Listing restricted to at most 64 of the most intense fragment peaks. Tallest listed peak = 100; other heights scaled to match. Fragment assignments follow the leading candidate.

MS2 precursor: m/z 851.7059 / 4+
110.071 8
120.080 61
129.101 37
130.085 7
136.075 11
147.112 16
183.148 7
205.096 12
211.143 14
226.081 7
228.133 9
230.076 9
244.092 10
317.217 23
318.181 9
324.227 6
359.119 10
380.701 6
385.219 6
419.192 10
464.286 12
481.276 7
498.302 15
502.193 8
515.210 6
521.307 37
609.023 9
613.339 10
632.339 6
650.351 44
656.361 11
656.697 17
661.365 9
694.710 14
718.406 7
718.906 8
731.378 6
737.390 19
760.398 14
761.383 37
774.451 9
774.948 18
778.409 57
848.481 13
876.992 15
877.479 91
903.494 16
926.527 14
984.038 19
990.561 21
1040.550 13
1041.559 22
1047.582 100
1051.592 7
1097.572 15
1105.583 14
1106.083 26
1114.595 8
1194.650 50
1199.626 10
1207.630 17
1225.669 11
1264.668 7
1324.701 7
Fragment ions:
1047.58 y10
877.48 y8
120.08 immonium F
778.41 y7
1194.65 y11
650.35 y6
761.38 y7-NH3
129.10 y1-H2O
521.31 y5
1106.08 b20++ M+1
317.22 y3
990.56 y9
737.39 b20+++
984.04 b18++
774.95 b14++
1207.63 b22++
656.70 b18+++ M+1
147.11 y1
903.49 b8
876.99 b16++
498.30 b5
1097.57 b10
926.53 b17++
211.14 internal PL
1105.58 b20++
760.40 y7-H2O
1040.55 b9
848.48 b15++
205.10 internal FG
464.29 y4
656.36 b18+++
1225.67 b11
136.08 immonium Y
244.09 internal NE
613.34 b11++
359.12 internal DNE
419.19 internal FGVD
318.18 internal IFG
228.13 internal VQ
661.37 b6
774.45 b7
230.08 internal DN
110.07 immonium H
718.91 b13++ M+1
183.15 internal PL-CO
130.09 y1-NH3
226.08 internal NE-H2O
718.41 b13++
481.28 b5-NH3
385.22 b4
632.34 y6-H2O
324.23 internal PLI
380.70 y7-H2O++
First choice: KANAIYLEHGKPLIFGVDNEFGLVQEGFGLK
Match probability: 99%
PTMs: none
Precursor mass error: -0.9 ppm
Matched intensity: 91%
Backbone bonds with an ion: 24 of 30
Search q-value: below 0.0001
Order not shown by the fragments: K1-A4, P12-L13, N19-E20, G29-L30

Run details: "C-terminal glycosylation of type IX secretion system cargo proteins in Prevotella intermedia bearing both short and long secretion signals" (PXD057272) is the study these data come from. The sample under study is from Prevotella intermedia ATCC 25611 = DSM 20706. Experimental condition: strain: ATCC 25611; medium: brain-heart infusion and tryptic soy broth with hemin, vitamin K and cysteine; time: 24 h growth. Enzyme used for proteolysis: trypsin. Acquisition was done on Orbitrap Fusion Lumos.